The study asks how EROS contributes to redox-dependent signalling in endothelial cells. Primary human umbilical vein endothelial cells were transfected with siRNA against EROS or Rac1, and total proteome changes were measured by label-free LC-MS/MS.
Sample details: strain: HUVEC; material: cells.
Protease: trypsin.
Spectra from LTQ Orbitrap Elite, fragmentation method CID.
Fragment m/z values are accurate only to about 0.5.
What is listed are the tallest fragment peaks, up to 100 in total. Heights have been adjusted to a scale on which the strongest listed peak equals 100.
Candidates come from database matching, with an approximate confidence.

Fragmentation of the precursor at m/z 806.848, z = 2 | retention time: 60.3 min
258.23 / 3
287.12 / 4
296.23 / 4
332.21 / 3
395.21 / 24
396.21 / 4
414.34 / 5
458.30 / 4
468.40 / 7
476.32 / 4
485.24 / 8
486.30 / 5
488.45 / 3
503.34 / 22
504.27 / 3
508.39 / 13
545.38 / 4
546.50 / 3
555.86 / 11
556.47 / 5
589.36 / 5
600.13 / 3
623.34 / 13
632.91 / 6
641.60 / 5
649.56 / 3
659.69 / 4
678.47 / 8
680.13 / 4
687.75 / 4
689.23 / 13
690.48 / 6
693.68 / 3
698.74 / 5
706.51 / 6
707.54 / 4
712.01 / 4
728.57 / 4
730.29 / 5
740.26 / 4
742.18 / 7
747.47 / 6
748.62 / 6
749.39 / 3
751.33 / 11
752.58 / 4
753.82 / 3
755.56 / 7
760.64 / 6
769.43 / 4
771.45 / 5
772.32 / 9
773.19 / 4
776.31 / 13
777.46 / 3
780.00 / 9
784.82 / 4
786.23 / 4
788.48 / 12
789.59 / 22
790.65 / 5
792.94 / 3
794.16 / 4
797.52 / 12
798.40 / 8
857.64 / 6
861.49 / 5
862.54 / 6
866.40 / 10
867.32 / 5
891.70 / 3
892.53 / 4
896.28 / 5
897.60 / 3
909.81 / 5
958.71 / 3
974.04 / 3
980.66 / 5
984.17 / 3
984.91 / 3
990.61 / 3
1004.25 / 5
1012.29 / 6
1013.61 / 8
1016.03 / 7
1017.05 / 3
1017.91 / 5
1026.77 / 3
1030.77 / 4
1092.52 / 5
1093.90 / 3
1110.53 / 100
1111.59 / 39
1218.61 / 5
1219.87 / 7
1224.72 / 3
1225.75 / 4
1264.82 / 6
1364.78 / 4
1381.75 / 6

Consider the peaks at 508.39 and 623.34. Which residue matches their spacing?
The observed gap, 114.95, agrees with the residue mass of aspartate (D), 115.03.

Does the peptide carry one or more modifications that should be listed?
Nope.

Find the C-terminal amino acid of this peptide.
Arginine (R).

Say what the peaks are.
mz,ion
332.21,b3
395.21,y3
396.21,y3 iso1
485.24,b5-H2O
503.34,b5
504.27,b5 iso1
508.39,y4
555.86,y9++
623.34,y5
730.29,b7-NH3
751.33,y6
866.40,y7
867.32,y7 iso1
1013.61,y8
1092.52,y9-H2O
1110.53,y9
1111.59,y9 iso1
1218.61,b11

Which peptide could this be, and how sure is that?
DTDGNPFDQDIYGR (very strong)

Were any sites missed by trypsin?
Missed cleavages: none.